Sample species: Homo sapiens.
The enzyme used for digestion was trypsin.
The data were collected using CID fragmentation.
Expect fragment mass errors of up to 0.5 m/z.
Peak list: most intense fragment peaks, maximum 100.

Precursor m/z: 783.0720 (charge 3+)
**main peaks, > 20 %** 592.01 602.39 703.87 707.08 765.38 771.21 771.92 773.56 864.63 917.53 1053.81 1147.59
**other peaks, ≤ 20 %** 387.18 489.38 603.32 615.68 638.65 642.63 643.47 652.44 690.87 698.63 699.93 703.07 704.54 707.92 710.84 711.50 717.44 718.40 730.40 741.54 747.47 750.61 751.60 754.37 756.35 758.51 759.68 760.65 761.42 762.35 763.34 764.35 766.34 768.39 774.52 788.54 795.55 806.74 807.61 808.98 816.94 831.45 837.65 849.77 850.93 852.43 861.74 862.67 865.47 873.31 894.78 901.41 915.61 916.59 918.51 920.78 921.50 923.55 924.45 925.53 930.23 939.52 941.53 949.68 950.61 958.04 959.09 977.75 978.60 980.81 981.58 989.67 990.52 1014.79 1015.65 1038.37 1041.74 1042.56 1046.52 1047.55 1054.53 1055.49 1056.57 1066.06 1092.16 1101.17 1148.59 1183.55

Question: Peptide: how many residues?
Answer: The peptide is 19 residues long.

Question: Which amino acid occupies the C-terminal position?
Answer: Lysine, written K.

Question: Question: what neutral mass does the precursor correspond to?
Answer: The neutral mass is 2346.194 Da, from (m/z − 1.00728) × 3.

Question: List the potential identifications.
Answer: {"QLKQQWEMKTEEADLLQTK": "99%"}

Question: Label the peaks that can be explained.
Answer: 489.38 [y4], 592.01 [b9-H2O²⁺], 602.39 [y5], 603.32 [y5 M+1], 638.65 [y11²⁺], 703.87 [y12²⁺], 717.44 [y6], 718.40 [y6 M+1], 768.39 [y13²⁺], 788.54 [y7], 861.74 [y14²⁺], 917.53 [y8], 918.51 [y8 M+1], 924.45 [b7-NH3], 925.53 [y15²⁺], 930.23 [b15²⁺], 941.53 [b7], 989.67 [y16²⁺], 1046.52 [y9], 1047.55 [y9 M+1], 1053.81 [y17²⁺], 1054.53 [b8-H2O], 1055.49 [b8-NH3], 1056.57 [b8-NH3 M+1], 1147.59 [y10], 1148.59 [y10 M+1]

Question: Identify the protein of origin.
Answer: Structural maintenance of chromosomes protein 2 (SMC2, O95347), residues 714 to 732.

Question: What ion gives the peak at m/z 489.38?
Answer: m/z 489.38 corresponds to y4, i.e. the last 4 residues (LQTK), charge 1+.

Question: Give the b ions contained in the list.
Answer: b7 and b15.

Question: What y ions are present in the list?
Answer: y4, y5, y6, y7, y8, y9, y10, y11, y12, y13, y14, y15, y16 and y17.